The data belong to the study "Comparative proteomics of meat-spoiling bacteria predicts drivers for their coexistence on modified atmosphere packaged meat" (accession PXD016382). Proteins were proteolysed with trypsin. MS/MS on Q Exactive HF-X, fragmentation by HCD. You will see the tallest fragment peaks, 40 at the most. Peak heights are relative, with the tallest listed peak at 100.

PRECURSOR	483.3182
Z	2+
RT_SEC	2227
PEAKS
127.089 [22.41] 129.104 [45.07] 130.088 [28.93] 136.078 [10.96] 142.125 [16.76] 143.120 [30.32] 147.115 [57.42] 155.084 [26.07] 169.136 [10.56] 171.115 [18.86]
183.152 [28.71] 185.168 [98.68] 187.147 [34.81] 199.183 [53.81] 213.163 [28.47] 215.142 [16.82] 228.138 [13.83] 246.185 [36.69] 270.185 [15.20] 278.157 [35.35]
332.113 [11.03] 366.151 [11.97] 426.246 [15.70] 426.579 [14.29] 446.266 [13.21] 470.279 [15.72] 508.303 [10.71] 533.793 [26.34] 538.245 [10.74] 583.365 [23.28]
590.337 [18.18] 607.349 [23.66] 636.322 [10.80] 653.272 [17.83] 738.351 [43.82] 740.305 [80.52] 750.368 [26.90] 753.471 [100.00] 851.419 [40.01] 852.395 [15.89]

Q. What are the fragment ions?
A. y1 +K = 147.115, y2 +V = 246.185, y4 +SH = 470.279, y5 +I = 583.365, y7 +GI = 753.471, b2 +LV = 213.163, b3 +G = 270.185, y1-H2O = 129.104, y1-NH3 = 130.088, a2 = 185.168

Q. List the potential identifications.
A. {"LVGIISHVK": 0.99}
Probably co-isolated: GGLSDEMMK, charge 2, m/z 484.22; its peaks: b3 = 228.138, y2 = 278.157, y4 = 538.245, y5 = 653.272, y6 = 740.305